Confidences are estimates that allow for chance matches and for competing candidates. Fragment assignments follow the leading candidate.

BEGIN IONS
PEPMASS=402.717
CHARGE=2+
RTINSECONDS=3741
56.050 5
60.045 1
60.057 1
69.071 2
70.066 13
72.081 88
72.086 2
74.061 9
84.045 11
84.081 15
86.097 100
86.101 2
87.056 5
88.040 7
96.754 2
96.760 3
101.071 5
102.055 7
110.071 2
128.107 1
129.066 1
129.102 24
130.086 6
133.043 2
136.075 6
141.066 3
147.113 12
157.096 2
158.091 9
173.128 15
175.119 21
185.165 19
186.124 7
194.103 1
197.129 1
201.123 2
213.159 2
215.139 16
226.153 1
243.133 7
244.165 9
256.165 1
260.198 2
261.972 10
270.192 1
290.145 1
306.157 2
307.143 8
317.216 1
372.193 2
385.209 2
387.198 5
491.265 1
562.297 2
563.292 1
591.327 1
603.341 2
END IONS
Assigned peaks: 84.045: imm(E-H2O), 84.081: imm(K-NH3), 86.097: imm(L/I), 102.055: imm(E), 129.102: y1-H2O, 130.086: y1-NH3, 133.043: imm(C(cam)), 147.113: y1, 215.139: a2, 243.133: b2, 256.165: internal-AAL, 307.143: y2, 385.209: b4, 491.265: y4, 562.297: y5
Match: LEAALC[Carbamidomethyl]K
Assignment confidence: fairly high
Matched intensity: 44% | Bond coverage: 5 of 6 | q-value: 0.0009 | From protein: Aspartate--tRNA ligase, cytoplasmic (TRIADDRAFT_56497, B3RYB0) | Protein positions: 232-238 | Neutral mass: 803.419 Da

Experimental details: The sample was sourced from Trichoplax sp. H2. Experimental condition: material: whole animals. The protease used was trypsin. Setup: Q Exactive, HCD.